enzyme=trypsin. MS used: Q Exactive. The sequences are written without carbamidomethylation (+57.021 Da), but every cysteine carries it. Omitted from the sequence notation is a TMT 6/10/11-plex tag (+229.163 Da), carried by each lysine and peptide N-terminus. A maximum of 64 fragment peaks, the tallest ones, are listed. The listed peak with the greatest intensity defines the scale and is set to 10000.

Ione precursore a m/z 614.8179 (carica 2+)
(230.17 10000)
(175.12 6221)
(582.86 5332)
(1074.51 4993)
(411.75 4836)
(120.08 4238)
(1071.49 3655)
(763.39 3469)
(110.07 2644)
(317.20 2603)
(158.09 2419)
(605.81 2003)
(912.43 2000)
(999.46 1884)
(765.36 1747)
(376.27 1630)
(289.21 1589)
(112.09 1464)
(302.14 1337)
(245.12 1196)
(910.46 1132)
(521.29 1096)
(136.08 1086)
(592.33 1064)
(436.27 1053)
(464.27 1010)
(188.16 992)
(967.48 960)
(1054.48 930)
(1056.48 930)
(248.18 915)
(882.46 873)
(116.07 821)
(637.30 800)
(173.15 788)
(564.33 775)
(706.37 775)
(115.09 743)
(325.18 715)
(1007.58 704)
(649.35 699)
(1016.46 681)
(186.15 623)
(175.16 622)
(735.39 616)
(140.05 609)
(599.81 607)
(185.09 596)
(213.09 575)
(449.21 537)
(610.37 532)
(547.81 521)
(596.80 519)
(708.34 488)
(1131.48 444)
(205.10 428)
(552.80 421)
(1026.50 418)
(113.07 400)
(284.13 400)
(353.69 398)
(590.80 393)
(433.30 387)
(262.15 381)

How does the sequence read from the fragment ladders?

The precursor's neutral mass is 1227.621 Da, given m/z 614.8179 and charge 2+.

The y-ion series, read from the C-terminus, with a start of 19.018 (water plus a proton):
y1 175.12: +156.10 = R
y2 262.15: +87.03 = S
y? 637.30: +375.15 = an unresolved gap
y? 708.34: +71.04 = A
y? 765.36: +57.02 = G
y? 912.43: +147.07 = F
The whole peptide (MH+) lies 316.20 above the last y ion, matching S with the terminal +229.16

Reading from the N-terminal end, the b series starts at a proton (1.007):
b1 317.20: +316.19 = S with the terminal +229.16
b2 464.27: +147.07 = F
b3 521.29: +57.02 = G
b4 592.33: +71.04 = A
b5 649.35: +57.02 = G
b6 706.37: +57.02 = G
b7 763.39: +57.02 = G
b8 910.46: +147.07 = F
b9 967.48: +57.02 = G
Between the last b ion and the whole peptide (MH+ - H2O): 243.14 = perhaps R + S (order unknown)

Peptide: SFGAGGGFGSR | calculated mass: 1227.620 Da.

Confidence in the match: very strong, 99%
Fragment annotation:
| m/z | ion |
|---|---|
| 175.12 | y1 |
| 262.15 | y2 |
| 637.30 | y7 |
| 708.34 | y8 |
| 765.36 | y9 |
| 912.43 | y10 |
| 317.20 | b1 |
| 464.27 | b2 |
| 521.29 | b3 |
| 592.33 | b4 |
| 649.35 | b5 |
| 706.37 | b6 |
| 763.39 | b7 |
| 910.46 | b8 |
| 967.48 | b9 |
| 158.09 | y1-17 |
| 245.12 | y2-17 |
| 302.14 | y3-17 |
| 449.21 | y4-17 |
| 289.21 | a1 |
| 436.27 | a2 |
| 564.33 | a4 |
| 882.46 | a8 |
| 605.81 | precursor-18^2+ |
| 205.10 | int. FG |
| 112.09 | imm(R-17) |
| 120.08 | imm(F) |
| 230.17 | whole tag |